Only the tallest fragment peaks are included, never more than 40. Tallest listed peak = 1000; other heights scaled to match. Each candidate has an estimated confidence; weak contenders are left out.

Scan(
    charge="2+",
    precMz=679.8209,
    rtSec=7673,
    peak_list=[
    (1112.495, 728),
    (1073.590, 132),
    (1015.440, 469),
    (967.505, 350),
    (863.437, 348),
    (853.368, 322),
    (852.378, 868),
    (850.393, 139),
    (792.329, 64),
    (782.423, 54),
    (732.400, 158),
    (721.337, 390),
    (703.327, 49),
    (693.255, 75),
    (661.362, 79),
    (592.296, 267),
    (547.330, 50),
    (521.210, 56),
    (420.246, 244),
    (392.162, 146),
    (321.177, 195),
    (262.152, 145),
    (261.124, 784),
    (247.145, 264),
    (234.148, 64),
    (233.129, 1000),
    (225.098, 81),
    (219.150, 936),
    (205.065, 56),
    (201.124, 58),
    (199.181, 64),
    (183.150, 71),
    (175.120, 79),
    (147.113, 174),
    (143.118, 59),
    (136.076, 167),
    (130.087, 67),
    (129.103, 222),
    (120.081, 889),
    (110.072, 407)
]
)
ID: VFPYMEGDVSSK (0.99)
PTMs: none
Formula: C61H91N13O20S
Theoretical neutral mass: 1357.6224 Da
Mass error: +3.6 ppm
Bond coverage: 9 of 11
Protein: Histone-lysine N-methyltransferase, H3 lysine-36 specific (NSD1, Q96L73)
Location: 1812-1823
Taxon: Homo sapiens
Observed mass: 1357.627 Da
Residues the ladder does not order: V1-F2, G7-D8
Labelled peaks:
  147.113 y1
  234.148 y2
  321.177 y3
  420.246 y4
  592.296 y6
  721.337 y7
  852.378 y8
  1015.440 y9
  1112.495 y10
  247.145 b2
  129.103 y1-18
  130.087 y1-17
  703.327 y7-18
  219.150 a2
  233.129 internal-PY-28
  261.124 internal-PY
  392.162 internal-PYM
  521.210 internal-PYME
  693.255 internal-PYMEGD
  120.081 immonium F
  136.076 immonium Y

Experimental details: Species of origin: Homo sapiens. Experimental condition: strain: HEK293T; material: cells; method: Q Exactive, data-dependent MS/MS. Protease for the digest: trypsin. Frag. method: HCD.